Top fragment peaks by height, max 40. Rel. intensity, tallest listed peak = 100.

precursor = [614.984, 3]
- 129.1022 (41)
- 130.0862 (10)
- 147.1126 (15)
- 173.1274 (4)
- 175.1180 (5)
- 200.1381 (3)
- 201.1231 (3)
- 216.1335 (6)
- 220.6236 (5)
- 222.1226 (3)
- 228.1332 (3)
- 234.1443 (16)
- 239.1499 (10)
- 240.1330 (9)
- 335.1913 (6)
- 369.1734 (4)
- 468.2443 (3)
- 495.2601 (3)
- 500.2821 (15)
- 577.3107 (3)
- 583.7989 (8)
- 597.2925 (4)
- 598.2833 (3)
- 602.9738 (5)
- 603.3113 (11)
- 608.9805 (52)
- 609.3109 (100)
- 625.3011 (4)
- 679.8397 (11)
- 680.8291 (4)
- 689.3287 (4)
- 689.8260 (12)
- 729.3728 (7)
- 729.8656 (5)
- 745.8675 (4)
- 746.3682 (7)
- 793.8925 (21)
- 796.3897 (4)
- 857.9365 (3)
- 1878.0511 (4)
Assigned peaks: y1-H2O 129.1022 | y1-NH3 130.0862 | y1 147.1126 | y2-H2O 216.1335 | y2 234.1443 | b2-H2O 239.1499 | b2-NH3 240.1330 | y3 335.1913 | b3-NH3 369.1734 | b4-NH3 468.2443 | b8-NH3++ 495.2601 | parent-H2O+++ 608.9805 | parent-NH3+++ 609.3109 | b10-NH3++ 625.3011 | y11++ 679.8397 | y6-NH3 689.3287 | b11-NH3++ 689.8260 | y12++ 729.3728 | b12-H2O++ 745.8675 | b12-NH3++ 746.3682 | y13++ 793.8925 | b13-H2O++ 796.3897 | y14++ 857.9365
Possible sequences: {"QKEVHRVEMEELTSK": "99%"}
Formula: C77H131N23O27S
Intensity explained: 80%
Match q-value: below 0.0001
Order not shown by the fragments: H5-L12

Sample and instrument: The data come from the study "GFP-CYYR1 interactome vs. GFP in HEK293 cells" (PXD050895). The biological material was derived from Homo sapiens. Recorded for this sample: strain: HEK293; material: cell lysate; extract: GFP-Trap affinity pull-down. The proteins were cleaved with trypsin. Recorded with HCD fragmentation (instrument: Q Exactive HF-X).